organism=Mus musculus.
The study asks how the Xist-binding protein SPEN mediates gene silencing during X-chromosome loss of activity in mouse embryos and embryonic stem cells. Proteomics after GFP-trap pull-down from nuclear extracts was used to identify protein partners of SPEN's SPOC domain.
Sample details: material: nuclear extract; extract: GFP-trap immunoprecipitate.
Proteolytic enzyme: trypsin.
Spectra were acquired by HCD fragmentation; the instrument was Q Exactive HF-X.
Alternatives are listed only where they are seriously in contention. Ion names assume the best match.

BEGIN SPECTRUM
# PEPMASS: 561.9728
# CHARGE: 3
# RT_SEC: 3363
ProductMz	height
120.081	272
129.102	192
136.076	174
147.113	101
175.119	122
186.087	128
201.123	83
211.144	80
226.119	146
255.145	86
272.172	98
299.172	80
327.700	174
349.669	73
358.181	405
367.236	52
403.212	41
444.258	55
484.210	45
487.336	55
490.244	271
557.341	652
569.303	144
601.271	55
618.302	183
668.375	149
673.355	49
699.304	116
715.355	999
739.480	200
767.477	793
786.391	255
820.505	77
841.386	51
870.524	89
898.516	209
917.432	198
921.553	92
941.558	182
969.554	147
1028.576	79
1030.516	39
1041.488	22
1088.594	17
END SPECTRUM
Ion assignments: y1 +R (175.119); y2 +P (272.172); y3 +M (403.212); y4 +S (490.244); y5 +Q (618.302); y6 +P (715.355); y6(2+) (358.181); y7 +A (786.391); y8 +M (917.432); y9 +L (1030.516); b4 (444.258); b5 +L (557.341); b6(2+) +P (327.700); b7 +L (767.477); b8 +M (898.516); b9 +A (969.554); y2-NH3 (255.145); y5-NH3 (601.271); y6-NH3(2+) (349.669); a7 (739.480); a8 (870.524); a9 (941.558); internal LS (201.123); internal LP (211.144); internal PQ (226.119)
First choice: RLSSLPLMAPQSMPR [almost certain, 99%]
Mods: none; Elemental formula: C72H126N22O20S2; Precursor error: +0.3 ppm; Matched intensity: 75%; Cleavages seen: 11 of 14; From protein: G2 and S phase-expressed protein 1 (Gtse1, Q8R080); Location: 523-537; Taxon: Mus musculus; Order not fixed by the main ion series: R1-S4